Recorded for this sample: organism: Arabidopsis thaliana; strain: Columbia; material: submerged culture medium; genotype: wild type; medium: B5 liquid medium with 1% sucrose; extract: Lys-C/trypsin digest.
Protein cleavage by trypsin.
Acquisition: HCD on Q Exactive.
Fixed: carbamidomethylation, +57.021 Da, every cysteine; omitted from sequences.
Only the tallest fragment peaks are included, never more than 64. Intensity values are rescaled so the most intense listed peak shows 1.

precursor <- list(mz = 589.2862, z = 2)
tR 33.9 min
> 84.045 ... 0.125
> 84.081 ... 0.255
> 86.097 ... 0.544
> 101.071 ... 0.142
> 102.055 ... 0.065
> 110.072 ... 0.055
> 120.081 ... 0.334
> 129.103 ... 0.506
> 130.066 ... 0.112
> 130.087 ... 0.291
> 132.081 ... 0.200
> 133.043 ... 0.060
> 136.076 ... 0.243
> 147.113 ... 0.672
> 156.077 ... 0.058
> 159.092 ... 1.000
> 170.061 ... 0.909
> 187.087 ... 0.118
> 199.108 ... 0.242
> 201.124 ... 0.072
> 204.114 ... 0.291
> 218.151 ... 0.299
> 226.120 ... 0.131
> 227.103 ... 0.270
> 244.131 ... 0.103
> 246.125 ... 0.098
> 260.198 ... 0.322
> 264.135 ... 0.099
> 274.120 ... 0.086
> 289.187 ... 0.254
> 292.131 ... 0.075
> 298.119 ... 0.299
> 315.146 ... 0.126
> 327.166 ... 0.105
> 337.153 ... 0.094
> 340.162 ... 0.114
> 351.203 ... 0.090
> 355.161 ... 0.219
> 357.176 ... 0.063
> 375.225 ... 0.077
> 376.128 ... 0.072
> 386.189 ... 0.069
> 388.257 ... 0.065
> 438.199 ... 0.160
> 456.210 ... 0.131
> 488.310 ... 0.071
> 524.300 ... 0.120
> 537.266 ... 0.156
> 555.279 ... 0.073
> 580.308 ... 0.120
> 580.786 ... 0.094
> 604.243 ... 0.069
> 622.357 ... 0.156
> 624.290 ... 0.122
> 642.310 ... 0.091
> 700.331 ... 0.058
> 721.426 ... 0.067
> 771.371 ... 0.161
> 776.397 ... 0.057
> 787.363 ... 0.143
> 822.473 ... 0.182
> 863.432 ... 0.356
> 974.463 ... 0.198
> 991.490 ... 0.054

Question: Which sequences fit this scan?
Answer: WQSCQLDIK
P(correct): 99%
Not ruled out: none found

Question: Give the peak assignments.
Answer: imm. Q-NH3 84.045 | imm. K-NH3 84.081 | imm. L/I 86.097 | imm. Q 101.071 | y1-H2O 129.103 | y1-NH3 130.087 | imm. C(cam) 133.043 | y1 147.113 | imm. W 159.092 | y2 260.198 | b2-NH3 298.119 | b2 315.146 | internal-QLD 357.176 | y3 375.225 | internal-QSC 376.128 | y4 488.310 | y6 776.397 | y7 863.432 | y8-NH3 974.463 | y8 991.490

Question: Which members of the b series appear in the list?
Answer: b2.

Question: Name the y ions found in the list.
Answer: y1, y2, y3, y4, y6, y7 and y8.

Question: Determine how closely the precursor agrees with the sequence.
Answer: The calculated m/z comes out at 589.2871, for an error of -1.6 ppm.